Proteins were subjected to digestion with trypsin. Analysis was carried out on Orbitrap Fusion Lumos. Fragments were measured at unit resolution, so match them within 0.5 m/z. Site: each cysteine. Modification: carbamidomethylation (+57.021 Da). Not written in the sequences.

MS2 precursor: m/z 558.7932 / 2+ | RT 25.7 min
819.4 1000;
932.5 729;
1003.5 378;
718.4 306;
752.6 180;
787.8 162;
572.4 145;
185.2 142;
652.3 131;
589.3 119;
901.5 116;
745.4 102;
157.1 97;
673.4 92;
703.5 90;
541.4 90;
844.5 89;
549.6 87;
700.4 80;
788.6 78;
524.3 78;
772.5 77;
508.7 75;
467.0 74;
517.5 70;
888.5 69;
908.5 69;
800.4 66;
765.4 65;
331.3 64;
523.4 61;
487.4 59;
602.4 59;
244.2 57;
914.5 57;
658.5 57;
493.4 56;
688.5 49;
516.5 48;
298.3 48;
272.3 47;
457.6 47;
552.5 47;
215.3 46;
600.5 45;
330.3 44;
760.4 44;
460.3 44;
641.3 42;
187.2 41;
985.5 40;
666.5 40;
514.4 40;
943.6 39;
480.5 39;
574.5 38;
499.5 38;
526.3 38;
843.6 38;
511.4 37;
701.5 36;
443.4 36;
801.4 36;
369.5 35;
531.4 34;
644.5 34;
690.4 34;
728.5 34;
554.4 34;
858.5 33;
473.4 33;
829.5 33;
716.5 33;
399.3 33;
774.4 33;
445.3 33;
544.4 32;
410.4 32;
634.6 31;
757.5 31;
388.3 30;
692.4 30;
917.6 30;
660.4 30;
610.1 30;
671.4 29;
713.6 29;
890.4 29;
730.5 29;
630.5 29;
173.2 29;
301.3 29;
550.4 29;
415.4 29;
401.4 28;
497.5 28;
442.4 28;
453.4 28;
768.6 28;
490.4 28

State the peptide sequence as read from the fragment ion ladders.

Taking the precursor at m/z 558.7932 with its charge of 2+, we get a neutral mass of 1115.572 Da.

Take water plus a proton (19.018) as the start and read the y series from the C-terminus:
y2 244.2: +225.2 = a gap that may be K/Q + P (this step gives no order)
y3 331.3: +87.1 = S
y4 460.3: +129.0 = E
y5 589.3: +129.0 = E
y6 718.4: +129.1 = E
y7 819.4: +101.0 = T
y8 932.5: +113.1 = L/I
y9 1003.5: +71.0 = A
Between the last y ion and the whole peptide (MH+): 113.1 = L/I

b ladder as read from the N-terminus, with a proton (1.007) as the base:
b2 185.2: +184.2 = a gap that may be A + L/I, or P + S (this step gives no order)
b3 298.3: +113.1 = L/I
b4 399.3: +101.0 = T

Putting the steps together: LALTEEES{225.2}. This is not a full sequence. Mass does not tell L from I, so L stands for either.

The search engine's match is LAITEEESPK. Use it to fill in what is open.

Gap 225.2 -> PK (225.148)
Peptide mass: 1115.571 Da (calculated).

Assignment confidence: confident
Assigned peaks: a(2) = 157.1, b(2) = 185.2, y(2) = 244.2, b(3) = 298.3, y(3) = 331.3, b(4) = 399.3, y(4) = 460.3, prec-H2O²⁺ = 549.6, y(5)-NH3 = 572.4, y(5) = 589.3, y(6)-H2O = 700.4, y(6)-H2O+i = 701.5, y(6) = 718.4, y(7) = 819.4, y(8)-H2O = 914.5, y(8) = 932.5, y(9)-H2O = 985.5, y(9) = 1003.5